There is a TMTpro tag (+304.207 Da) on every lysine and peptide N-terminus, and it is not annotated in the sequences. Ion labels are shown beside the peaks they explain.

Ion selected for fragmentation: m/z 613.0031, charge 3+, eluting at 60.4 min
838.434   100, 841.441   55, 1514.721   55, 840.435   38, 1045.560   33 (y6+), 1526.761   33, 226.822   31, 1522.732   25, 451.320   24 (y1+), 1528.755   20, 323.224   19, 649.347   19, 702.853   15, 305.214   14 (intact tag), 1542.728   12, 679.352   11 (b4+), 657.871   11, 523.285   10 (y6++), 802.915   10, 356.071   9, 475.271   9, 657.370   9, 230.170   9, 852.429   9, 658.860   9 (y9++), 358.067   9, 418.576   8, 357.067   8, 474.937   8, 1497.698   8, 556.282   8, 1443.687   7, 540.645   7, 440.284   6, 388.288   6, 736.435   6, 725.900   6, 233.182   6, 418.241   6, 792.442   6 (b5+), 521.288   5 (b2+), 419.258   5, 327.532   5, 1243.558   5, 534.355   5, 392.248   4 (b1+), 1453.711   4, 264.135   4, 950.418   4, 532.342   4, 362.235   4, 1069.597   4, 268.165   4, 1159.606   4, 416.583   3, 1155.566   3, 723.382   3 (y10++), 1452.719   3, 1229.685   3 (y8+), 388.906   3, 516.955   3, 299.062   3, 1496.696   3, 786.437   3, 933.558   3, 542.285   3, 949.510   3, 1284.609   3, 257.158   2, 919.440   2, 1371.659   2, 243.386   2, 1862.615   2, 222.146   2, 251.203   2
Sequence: SESAIPAEQFK with a sodium ion in place of a proton (+21.982 Da); the site is not settled, probability 0.40 or something else, probability 0.60
Observed mass: 1835.987 Da

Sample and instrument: Digestion of the proteins employed trypsin. MS/MS acquired on Orbitrap Fusion Lumos.